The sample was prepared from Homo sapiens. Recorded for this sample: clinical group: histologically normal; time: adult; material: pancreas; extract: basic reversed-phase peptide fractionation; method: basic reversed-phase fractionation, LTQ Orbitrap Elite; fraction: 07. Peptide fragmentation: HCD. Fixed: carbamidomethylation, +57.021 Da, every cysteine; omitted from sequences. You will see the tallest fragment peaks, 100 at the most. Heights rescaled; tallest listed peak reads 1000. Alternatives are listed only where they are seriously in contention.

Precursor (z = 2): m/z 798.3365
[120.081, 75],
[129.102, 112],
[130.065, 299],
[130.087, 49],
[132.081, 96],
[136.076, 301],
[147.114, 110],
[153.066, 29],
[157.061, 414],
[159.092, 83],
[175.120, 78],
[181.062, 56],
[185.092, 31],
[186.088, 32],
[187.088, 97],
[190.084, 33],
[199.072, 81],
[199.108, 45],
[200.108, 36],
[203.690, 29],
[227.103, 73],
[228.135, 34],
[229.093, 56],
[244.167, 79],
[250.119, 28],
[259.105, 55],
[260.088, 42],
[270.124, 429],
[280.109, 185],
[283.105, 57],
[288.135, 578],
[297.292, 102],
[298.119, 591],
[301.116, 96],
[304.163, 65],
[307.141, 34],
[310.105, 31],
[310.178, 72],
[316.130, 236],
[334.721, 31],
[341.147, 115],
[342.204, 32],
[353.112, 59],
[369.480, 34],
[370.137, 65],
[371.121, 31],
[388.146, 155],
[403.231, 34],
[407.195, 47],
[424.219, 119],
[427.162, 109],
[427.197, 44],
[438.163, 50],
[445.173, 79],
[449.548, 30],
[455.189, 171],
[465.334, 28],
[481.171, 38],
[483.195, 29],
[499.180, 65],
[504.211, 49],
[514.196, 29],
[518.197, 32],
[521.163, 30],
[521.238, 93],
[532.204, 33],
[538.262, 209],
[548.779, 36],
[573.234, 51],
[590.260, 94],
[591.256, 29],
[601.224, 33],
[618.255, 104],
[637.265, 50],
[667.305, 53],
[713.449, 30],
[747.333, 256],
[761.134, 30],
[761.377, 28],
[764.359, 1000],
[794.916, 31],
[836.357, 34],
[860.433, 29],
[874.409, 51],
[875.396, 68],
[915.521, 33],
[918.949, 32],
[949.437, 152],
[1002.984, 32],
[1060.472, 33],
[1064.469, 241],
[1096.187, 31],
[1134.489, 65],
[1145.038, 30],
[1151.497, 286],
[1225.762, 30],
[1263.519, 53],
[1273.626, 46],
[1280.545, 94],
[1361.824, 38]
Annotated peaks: 764.359 is y6 | 298.119 is b2-H2O | 288.135 is a2 | 136.076 is immonium Y | 1151.497 is y10 | 747.333 is y6-NH3 | 1064.469 is y9 | 316.130 is b2 | 538.262 is y4 | 455.189 is internal PENN | 388.146 is internal SN(+0.98)GQ | 949.437 is y8 | 424.219 is y3 | 341.147 is internal PEN | 129.102 is y1-H2O | 147.114 is y1 | 427.162 is b3-H2O | 618.255 is internal PENNY | 301.116 is internal N(+0.98)GQ | 1280.545 is y11 | 521.238 is y4-NH3 | 159.092 is immonium W | 445.173 is b3 | 227.103 is internal PE | 310.178 is y2 | 875.396 is y7-NH3 | 229.093 is internal NN | 1263.519 is y11-NH3 | 667.305 is y5 | 874.409 is y7-H2O | 504.211 is a4 | 130.087 is y1-NH3 | 407.195 is y3-NH3 | 199.108 is internal PE-CO | 260.088 is internal SN(+0.98)G | 532.204 is b4 | 186.088 is internal GQ | 514.196 is b4-H2O
Leading candidate: EWESN(+0.98)GQPENNYK
Confidence in the match: 99%
Modifications: deamidation on N5
Elemental formula: C68H94N18O27
Error: +3.0 ppm
Intensity explained: 61%